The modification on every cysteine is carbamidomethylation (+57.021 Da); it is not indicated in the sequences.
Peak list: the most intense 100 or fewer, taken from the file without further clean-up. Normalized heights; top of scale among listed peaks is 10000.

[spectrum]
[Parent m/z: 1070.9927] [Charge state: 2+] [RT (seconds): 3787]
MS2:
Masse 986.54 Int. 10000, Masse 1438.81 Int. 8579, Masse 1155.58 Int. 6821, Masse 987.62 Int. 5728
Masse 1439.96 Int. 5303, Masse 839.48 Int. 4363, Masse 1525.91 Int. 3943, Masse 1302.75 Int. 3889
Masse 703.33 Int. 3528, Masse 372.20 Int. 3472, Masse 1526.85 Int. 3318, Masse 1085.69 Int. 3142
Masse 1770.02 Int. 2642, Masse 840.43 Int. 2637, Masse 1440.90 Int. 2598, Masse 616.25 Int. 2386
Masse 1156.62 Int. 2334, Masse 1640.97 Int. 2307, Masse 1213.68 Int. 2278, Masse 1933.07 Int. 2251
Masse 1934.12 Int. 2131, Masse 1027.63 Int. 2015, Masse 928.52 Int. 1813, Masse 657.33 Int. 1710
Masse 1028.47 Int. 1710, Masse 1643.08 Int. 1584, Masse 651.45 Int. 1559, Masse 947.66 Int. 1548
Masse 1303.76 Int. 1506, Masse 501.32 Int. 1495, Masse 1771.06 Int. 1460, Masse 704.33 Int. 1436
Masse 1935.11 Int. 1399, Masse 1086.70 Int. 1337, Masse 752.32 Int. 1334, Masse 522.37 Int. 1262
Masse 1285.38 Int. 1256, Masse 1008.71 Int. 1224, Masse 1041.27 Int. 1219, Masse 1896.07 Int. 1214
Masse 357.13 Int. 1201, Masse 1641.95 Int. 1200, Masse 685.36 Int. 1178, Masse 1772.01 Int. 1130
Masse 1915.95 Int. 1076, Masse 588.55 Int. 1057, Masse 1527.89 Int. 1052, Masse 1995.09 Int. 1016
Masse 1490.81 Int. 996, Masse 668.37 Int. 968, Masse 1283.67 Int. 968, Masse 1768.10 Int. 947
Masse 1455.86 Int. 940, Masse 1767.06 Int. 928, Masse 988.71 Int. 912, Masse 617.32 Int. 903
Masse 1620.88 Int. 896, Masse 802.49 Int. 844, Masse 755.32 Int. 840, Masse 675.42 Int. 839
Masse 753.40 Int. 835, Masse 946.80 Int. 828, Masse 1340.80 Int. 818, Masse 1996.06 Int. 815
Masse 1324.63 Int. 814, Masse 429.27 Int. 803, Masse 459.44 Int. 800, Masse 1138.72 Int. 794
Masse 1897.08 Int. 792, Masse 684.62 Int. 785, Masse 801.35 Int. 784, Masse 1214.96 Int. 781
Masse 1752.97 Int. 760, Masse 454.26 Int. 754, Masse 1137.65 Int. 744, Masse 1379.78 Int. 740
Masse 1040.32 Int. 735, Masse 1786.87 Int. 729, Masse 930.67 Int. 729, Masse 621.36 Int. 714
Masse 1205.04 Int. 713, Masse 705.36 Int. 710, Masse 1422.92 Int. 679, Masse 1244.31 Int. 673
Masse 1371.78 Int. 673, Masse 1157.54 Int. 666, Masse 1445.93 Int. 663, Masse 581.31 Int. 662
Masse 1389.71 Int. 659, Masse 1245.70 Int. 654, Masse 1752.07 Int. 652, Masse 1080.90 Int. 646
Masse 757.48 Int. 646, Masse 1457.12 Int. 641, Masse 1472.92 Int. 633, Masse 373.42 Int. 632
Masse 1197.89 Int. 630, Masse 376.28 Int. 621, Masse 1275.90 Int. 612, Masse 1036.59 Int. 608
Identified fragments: 522.37 (y_4+), 651.45 (y_5+), 752.32 (y_6+), 839.48 (y_7+), 986.54 (y_8+), 1085.69 (y_9+), 1213.68 (y_10+), 1438.81 (y_12+), 1525.91 (y_13+), 1640.97 (y_14+), 1770.02 (y_15+), 1933.07 (y_16+), 372.20 (b_3+), 501.32 (b_4+), 616.25 (b_5+), 703.33 (b_6+), 928.52 (b_8+), 1155.58 (b_10+), 1302.75 (b_11+), 1389.71 (b_12+), 1490.81 (b_13+), 1767.06 (b_15+), 1896.07 (b_16+), 1995.09 (b_17+), 1324.63 (y_11-NH3+), 1752.07 (y_15-H2O+), 1915.95 (y_16-NH3+), 685.36 (b_6-H2O+), 1137.65 (b_10-H2O+), 1138.72 (b_10-NH3+), 1371.78 (b_12-H2O+), 1472.92 (b_13-H2O+), 675.42 (a_6+), 617.32 (b_5+ isotope), 704.33 (b_6+ isotope), 753.40 (y_6+ isotope), 840.43 (y_7+ isotope), 987.62 (y_8+ isotope), 1086.70 (y_9+ isotope), 1156.62 (b_10+ isotope), 1303.76 (b_11+ isotope), 1439.96 (y_12+ isotope), 1526.85 (y_13+ isotope), 1641.95 (y_14+ isotope), 1768.10 (b_15+ isotope), 1771.06 (y_15+ isotope), 1897.08 (b_16+ isotope), 1934.12 (y_16+ isotope), 1996.06 (b_17+ isotope)
Best hit: AHYEDSPQQVFSTEFEVK
Conf.: 99%
Could also be: n/a
PTMs: none; Share of listed intensity explained: 70%; Measured neutral mass: 2139.971 Da

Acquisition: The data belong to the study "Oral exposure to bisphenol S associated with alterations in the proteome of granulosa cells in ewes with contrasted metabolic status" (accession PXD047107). Sample species: Ovis aries. Conditions of this sample: strain: Ile-de-France; material: granulosa cells from preovulatory follicles; fraction: gel band 2. Protein cleavage by trypsin. Source instrument: LTQ Orbitrap Velos. Fragment masses are of low resolution, good to about 0.5 m/z.